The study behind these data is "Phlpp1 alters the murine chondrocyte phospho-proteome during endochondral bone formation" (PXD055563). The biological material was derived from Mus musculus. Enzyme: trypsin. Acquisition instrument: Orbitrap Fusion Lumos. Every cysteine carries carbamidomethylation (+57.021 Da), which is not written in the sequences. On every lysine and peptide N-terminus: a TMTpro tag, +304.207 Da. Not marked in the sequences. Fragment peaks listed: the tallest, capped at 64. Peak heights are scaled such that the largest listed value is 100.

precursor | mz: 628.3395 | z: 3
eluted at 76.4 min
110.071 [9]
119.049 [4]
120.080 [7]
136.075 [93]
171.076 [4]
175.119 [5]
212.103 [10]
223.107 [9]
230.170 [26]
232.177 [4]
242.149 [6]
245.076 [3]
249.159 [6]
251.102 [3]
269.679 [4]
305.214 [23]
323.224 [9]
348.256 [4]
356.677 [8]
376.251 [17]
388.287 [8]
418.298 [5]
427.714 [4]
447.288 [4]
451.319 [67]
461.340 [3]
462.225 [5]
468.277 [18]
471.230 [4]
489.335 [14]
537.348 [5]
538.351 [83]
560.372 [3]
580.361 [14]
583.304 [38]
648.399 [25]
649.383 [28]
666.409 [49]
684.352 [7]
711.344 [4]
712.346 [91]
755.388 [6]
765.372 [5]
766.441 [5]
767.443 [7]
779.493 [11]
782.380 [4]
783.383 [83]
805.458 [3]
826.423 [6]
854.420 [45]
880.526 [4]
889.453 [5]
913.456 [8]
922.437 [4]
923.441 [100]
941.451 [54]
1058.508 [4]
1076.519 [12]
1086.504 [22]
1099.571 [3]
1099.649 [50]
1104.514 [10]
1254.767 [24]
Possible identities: {"YDEAASYIQSK": 0.99}
Calculated monoisotopic mass: 1881.9969 Da
Precursor mass error: -0.1 ppm
Matched intensity: 75%
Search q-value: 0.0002
Species: Mus musculus
Observed mass: 1881.997 Da
Residues whose order the peaks leave open: none
Assigned peaks:
451.319: y1
538.351: y2
269.679: y2++
666.409: y3
779.493: y4
468.277: b1
583.304: b2
712.346: b3
783.383: b4
854.420: b5
941.451: b6
1104.514: b7
648.399: y3-H2O
649.383: y3-NH3
765.372: b4-H2O
923.441: b6-H2O
1086.504: b7-H2O
684.352: a3
755.388: a4
826.423: a5
913.456: a6
1076.519: a7
223.107: internal-SY-CO
242.149: internal-IQ
245.076: internal-DE
251.102: internal-SY
136.075: imm. Y
305.214: cleaved tag